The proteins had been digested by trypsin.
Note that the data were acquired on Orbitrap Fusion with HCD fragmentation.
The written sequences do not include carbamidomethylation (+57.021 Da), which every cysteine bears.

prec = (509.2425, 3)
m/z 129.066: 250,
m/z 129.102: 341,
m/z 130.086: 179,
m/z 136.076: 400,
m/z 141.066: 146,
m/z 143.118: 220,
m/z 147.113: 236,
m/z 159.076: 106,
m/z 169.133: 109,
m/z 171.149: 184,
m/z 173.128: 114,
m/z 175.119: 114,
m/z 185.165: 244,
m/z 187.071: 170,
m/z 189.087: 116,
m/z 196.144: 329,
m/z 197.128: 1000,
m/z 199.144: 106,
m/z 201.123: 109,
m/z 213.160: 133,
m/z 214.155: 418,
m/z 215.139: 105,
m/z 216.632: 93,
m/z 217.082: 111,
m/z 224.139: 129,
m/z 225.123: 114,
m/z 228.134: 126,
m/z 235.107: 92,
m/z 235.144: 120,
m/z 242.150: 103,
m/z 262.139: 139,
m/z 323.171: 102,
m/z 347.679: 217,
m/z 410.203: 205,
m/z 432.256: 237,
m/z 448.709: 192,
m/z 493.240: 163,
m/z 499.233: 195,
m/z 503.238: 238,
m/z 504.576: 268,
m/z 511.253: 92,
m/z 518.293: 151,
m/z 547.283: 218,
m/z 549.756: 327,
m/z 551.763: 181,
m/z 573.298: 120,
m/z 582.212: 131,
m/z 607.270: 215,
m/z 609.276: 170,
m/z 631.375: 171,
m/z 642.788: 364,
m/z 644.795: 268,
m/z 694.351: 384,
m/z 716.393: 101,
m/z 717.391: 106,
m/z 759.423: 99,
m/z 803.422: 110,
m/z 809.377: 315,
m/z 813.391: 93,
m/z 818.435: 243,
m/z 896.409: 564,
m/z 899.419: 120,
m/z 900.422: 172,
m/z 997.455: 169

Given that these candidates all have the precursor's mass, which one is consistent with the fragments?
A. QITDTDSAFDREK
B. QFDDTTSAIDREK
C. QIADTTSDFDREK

QIADTTSDFDREK, candidate C. Totals of matched b and y ions: 8 for A, 5 for B and 15 for C.

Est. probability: 0.99
Fragment matches: {"129.102": "y1-H2O", "130.086": "y1-NH3", "147.113": "y1", "159.076": "internal AD-CO", "187.071": "internal AD", "189.087": "internal TS", "214.155": "a2", "216.632": "y3++", "217.082": "internal DT", "224.139": "b2-H2O", "225.123": "b2-NH3", "242.150": "b2", "347.679": "y5++", "410.203": "b4-H2O", "432.256": "y3", "448.709": "y7++", "499.233": "y8++", "503.238": "p-H2O+++", "511.253": "b5-H2O", "547.283": "y4", "549.756": "y9++", "607.270": "y10++", "642.788": "y11++", "694.351": "y5", "809.377": "y6", "896.409": "y7", "997.455": "y8"}